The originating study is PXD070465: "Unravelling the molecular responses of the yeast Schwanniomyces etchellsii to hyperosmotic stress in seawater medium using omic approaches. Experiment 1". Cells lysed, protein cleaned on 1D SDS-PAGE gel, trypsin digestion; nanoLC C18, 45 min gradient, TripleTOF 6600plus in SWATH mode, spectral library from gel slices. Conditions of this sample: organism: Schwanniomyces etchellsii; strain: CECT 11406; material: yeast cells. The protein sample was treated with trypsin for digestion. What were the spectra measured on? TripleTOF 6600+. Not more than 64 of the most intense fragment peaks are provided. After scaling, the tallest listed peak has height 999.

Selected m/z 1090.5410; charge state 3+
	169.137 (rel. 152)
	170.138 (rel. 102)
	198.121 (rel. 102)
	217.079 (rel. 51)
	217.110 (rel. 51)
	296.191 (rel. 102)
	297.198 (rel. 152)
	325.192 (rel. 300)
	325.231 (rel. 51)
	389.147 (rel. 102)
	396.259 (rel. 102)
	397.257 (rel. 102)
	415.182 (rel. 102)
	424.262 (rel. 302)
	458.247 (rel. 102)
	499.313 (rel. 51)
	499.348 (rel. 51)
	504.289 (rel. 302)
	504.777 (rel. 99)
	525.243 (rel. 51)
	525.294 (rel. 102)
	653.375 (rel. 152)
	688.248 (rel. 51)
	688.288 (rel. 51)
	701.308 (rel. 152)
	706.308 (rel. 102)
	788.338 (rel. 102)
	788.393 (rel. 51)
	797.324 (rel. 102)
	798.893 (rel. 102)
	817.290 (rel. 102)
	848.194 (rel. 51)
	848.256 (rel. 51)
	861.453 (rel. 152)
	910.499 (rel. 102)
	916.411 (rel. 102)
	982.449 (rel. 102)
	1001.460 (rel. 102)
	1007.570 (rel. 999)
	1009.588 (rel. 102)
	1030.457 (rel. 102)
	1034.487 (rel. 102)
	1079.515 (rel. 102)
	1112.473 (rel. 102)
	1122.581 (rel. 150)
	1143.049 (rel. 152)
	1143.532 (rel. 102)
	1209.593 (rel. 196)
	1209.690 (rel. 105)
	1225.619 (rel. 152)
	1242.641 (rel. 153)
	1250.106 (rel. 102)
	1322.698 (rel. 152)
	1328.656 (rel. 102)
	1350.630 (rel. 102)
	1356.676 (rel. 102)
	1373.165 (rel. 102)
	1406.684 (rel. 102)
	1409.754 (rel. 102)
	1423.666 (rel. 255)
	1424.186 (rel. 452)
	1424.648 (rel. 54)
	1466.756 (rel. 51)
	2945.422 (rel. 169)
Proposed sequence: AGPVVTDNNNFLIDADFGSISDPGSLHQQIK (good)
PTMs: none
Backbone bonds with an ion: 11 of 30
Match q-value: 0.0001
Precursor neutral mass: 3268.601 Da
Order taken from the database: A1-V4, D7-N10, F11-F17, I20-S21, G24-L26, H27-K31
Assignments:
  198.121 a3
  325.192 b4
  396.259 a5
  415.182 internal IDAD
  424.262 b5
  504.289 y9++
  525.294 b6
  653.375 y5
  798.893 y15-NH3++
  910.499 y8
  982.449 b10
  1007.570 y9
  1122.581 y10
  1250.106 y23-NH3++
  1322.698 y12
  1373.165 y25++
  1409.754 y13
  1423.666 y26++
  1466.756 y14
  2945.422 y27